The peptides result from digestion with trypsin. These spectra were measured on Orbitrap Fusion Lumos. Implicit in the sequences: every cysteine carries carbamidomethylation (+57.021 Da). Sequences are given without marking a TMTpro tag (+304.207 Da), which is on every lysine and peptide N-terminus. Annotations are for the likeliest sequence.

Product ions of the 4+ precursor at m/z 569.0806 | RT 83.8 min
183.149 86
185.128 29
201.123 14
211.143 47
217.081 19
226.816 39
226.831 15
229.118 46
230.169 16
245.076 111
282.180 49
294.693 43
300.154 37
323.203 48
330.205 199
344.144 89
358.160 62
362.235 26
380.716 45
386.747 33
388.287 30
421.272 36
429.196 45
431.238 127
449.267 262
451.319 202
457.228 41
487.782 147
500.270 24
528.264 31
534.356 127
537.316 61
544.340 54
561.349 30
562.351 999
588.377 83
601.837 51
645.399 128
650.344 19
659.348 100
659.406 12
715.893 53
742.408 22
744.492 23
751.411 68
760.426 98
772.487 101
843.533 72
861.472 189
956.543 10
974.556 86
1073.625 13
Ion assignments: {"y(1)": 451.319, "y(2)": 588.377, "y(2)²⁺": 294.693, "y(3)": 645.399, "y(3)²⁺": 323.203, "y(4)": 760.426, "y(4)²⁺": 380.716, "y(5)": 861.472, "y(5)²⁺": 431.238, "y(6)": 974.556, "y(6)²⁺": 487.782, "y(7)": 1073.625, "y(7)²⁺": 537.316, "y(8)²⁺": 601.837, "y(9)²⁺": 659.348, "y(10)²⁺": 715.893, "y(11)²⁺": 751.411, "y(15)²⁺": 956.543, "b(1)": 362.235, "b(2)": 449.267, "b(3)": 562.351, "b(4)": 659.406, "b(5)": 772.487, "y(4)-H2O": 742.408, "y(9)-H2O²⁺": 650.344, "b(3)-H2O": 544.340, "a(2)": 421.272, "a(3)": 534.356, "a(5)": 744.492, "LP-CO internal": 183.149, "IA internal": 185.128, "SL internal": 201.123, "LP internal": 211.143, "TD internal": 217.081, "LD internal": 229.118, "DE internal": 245.076, "PIA internal": 282.180, "ALD internal": 300.154, "DEV internal": 344.144, "LDE internal": 358.160, "ALDE internal": 429.196, "LDEV internal": 457.228}
Candidate peptides:
#1 GSLPIALDEVITDGHK - 99%
Modifications: only the fixed ones; Calculated monoisotopic mass: 2272.2924 Da; Precursor error: +0.4 ppm; Share of listed intensity explained: 89%; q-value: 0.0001; Measured neutral mass: 2272.293 Da; Order taken from the database: none